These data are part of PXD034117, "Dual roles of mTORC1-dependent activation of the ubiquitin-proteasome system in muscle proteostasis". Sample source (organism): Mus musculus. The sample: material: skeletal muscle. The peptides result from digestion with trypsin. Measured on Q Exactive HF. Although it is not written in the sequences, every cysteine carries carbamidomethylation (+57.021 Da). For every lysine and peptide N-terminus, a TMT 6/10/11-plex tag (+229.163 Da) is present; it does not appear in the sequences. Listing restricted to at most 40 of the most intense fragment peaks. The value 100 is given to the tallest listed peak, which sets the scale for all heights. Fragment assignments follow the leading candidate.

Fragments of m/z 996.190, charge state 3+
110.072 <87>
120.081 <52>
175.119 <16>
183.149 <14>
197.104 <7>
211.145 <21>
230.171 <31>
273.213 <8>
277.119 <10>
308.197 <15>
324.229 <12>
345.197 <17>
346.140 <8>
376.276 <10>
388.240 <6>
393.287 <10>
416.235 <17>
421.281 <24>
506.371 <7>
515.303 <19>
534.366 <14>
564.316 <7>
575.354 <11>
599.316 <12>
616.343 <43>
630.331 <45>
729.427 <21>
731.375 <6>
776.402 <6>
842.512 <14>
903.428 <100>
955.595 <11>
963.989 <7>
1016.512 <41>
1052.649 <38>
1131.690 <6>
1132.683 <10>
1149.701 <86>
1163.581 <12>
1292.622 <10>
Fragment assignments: 110.072 -> immonium H, 120.081 -> immonium F, 175.119 -> y1, 183.149 -> int. PL-CO, 211.145 -> int. PL, 230.171 -> whole tag, 277.119 -> int. FE, 308.197 -> int. PPL, 324.229 -> int. PLI, 345.197 -> b1, 388.240 -> a2, 416.235 -> b2, 421.281 -> int. PPLI, 515.303 -> b3, 534.366 -> int. PPLIL, 575.354 -> y11++, 599.316 -> y6-NH3, 616.343 -> y6, 630.331 -> b4, 729.427 -> y7, 731.375 -> b5, 842.512 -> y8, 903.428 -> b7, 955.595 -> y9, 1016.512 -> b8, 1052.649 -> y10, 1131.690 -> y11-H2O, 1132.683 -> y11-NH3, 1149.701 -> y11, 1163.581 -> b9, 1292.622 -> b10
Candidate: DAVDTGDIFESFSSHPPLILPLGSSR
Chance of being right: 99%
Other candidates: none close
Elemental formula: C131[13C]4H209N32[15N]O43; Monoisotopic mass: 2985.5287 Da; Explained intensity: 92%; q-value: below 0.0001; Source protein: Ras-interacting protein 1 (Rasip1, Q3U0S6); Location: 891-916